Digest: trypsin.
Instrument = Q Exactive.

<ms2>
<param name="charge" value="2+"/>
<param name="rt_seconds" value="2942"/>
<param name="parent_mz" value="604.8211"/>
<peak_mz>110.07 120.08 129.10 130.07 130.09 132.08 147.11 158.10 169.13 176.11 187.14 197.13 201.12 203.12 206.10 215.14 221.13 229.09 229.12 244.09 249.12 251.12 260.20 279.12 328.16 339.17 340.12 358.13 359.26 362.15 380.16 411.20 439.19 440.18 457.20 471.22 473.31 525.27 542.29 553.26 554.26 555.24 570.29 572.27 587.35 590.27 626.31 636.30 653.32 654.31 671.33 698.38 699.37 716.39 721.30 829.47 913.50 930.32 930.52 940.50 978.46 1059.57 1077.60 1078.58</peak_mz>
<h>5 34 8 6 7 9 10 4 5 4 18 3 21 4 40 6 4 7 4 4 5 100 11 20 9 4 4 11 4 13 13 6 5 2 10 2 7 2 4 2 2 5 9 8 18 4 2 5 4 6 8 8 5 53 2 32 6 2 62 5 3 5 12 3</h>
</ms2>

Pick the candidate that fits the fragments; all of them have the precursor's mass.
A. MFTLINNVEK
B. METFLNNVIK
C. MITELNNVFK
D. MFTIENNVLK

Answer: D
Compare the matched b and y ions: 7 for A, 6 for B, 2 for C and 11 for D.

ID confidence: 99%
Interpreted peaks: 120.08 imm. F, 129.10 y1-H2O, 130.09 y1-NH3, 147.11 y1, 187.14 int(TI-CO), 197.13 int(TI-H2O), 215.14 int(TI), 221.13 int(FT-CO), 229.09 int(NN), 244.09 int(EN), 249.12 int(FT), 251.12 a2, 260.20 y2, 279.12 b2, 328.16 int(NNV), 340.12 int(ENN-H2O), 358.13 int(ENN), 359.26 y3, 362.15 b3-H2O, 380.16 b3, 471.22 int(IENN), 473.31 y4, 587.35 y5, 698.38 y6-H2O, 699.37 y6-NH3, 716.39 y6, 829.47 y7, 913.50 y8-NH3, 930.52 y8, 1077.60 y9